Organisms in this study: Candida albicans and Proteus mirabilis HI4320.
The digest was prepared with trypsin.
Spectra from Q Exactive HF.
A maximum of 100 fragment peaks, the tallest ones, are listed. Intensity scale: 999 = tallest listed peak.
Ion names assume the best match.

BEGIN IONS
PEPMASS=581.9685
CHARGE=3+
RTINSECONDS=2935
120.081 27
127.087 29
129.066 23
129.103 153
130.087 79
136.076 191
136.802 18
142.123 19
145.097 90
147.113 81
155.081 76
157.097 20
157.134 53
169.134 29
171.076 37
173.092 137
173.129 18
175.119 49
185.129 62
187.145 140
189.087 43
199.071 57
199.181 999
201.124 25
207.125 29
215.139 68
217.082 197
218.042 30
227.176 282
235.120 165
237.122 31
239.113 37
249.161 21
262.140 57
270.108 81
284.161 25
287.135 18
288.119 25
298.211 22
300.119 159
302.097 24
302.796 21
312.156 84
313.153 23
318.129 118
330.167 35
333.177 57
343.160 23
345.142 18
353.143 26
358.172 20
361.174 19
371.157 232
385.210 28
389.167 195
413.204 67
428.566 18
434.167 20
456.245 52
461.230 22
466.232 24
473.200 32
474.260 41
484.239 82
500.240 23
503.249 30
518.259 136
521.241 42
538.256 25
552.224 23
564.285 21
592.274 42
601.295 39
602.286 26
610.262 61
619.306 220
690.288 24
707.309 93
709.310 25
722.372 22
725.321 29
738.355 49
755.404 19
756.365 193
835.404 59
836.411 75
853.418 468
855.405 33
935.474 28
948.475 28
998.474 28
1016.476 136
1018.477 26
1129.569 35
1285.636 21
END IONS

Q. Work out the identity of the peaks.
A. y1 +K (147.113), y2 +D (262.140), y3 +A (333.177), y4 +Q (461.230), y5 +G (518.259), y6 +T (619.306), y7 +H (756.365), y8 +P (853.418), y9 +Y (1016.476), y10 +I (1129.569), b2 +LI (227.176), b3 +A (298.211), y1-H2O (129.103), y1-NH3 (130.087), y6-H2O (601.295), y6-NH3 (602.286), y7-H2O (738.355), y8-H2O (835.404), y9-H2O (998.474), a2 (199.181), internal AT-CO (145.097), internal AT-H2O (155.081), internal IA-CO (157.134), internal AT (173.092), internal IA (185.129), internal TI-CO (187.145), internal TD-CO (189.087), internal TD-H2O (199.071), internal PH-CO (207.125), internal TI (215.139), internal TD (217.082), internal PH (235.120), internal HT (239.113), internal ATD-H2O (270.108), internal TGQ (287.135), internal ATD (288.119), internal TDT-H2O (300.119), internal DTI-H2O (312.156), internal TDT (318.129), internal DTI (330.167), internal TGQA (358.172), internal ATDT (389.167), imm Y (136.076)

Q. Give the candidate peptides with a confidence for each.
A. LIATDTIYPHTGQADK
Confidence in the match: 0.99

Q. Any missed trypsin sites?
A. No missed cleavages.

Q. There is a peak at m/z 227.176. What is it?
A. The peak at m/z 227.176 belongs to b2, i.e. the first 2 residues (LI), charge 1+.